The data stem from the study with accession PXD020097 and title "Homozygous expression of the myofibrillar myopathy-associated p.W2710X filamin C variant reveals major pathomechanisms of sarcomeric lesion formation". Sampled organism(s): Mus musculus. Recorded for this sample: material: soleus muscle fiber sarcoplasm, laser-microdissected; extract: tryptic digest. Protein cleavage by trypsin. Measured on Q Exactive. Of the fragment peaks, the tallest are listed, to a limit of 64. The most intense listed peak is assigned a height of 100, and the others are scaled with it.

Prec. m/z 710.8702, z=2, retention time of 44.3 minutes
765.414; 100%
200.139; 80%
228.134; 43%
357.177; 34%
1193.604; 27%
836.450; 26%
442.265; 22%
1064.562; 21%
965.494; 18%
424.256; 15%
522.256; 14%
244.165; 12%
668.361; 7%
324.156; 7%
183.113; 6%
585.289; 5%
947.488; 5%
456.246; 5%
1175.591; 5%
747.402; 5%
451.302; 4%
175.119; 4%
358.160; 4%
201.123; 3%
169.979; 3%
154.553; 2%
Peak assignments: 765.414 y(7), 200.139 a(2), 228.134 b(2), 357.177 b(3), 1193.604 y(11), 836.450 y(8), 442.265 y(4), 1064.562 y(10), 965.494 y(9), 424.256 y(4)-H2O, 522.256 internal PPEPT, 244.165 y(2), 668.361 y(6), 324.156 internal PPE, 585.289 b(5), 947.488 y(9)-H2O, 456.246 b(4), 1175.591 y(11)-H2O, 747.402 y(7)-H2O, 358.160 internal EVE
Ranking:
1) [Carbamidomethyl]-AVEVEAPPEPTPK [70%]
Precursor neutral mass: 1419.726 Da